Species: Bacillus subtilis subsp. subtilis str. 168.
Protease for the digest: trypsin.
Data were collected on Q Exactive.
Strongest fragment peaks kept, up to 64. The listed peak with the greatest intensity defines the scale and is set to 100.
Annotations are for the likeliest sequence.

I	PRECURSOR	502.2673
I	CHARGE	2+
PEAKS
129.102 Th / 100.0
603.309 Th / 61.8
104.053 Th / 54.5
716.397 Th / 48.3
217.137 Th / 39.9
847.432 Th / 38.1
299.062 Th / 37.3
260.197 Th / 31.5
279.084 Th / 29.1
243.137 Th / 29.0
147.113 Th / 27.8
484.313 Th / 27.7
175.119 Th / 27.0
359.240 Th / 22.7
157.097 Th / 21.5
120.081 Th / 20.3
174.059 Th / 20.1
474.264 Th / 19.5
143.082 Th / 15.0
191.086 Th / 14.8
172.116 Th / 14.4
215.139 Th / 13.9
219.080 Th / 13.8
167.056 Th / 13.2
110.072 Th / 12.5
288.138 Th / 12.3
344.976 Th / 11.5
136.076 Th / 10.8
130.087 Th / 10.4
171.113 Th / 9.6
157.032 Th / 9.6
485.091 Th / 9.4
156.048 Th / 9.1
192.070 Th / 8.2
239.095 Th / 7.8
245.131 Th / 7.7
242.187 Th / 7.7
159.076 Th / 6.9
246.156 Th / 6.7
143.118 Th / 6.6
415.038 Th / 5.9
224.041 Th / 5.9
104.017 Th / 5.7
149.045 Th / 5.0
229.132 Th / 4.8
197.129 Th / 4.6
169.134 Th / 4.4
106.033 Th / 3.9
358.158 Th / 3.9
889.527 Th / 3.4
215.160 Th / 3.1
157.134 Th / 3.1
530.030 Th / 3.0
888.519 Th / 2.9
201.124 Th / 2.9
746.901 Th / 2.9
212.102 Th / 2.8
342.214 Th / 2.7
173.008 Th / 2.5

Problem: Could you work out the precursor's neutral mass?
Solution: The expression (m/z − 1.00728) × 2 evaluates to 1002.520 Da.

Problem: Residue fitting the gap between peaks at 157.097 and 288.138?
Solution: The residue mass of methionine (M) is 131.040, which matches the gap of 131.041.

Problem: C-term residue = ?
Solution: Arginine [R].

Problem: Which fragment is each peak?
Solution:
y1	175.119
y2	246.156
y3	359.240
y4	474.264
y5	603.309
y6	716.397
y7	847.432
b2	157.097
b3	288.138
y2-17	229.132
y3-17	342.214
a2	129.102
int MI-28	217.137
int MI	245.131
int IED	358.158
imm. M	104.053

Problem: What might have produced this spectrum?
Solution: GVMIEDIAR
Est. probability: 99%

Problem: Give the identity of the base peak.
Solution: The signal at m/z 129.102 is annotated a2: the first 2 residues (GV), charge 1+, minus CO.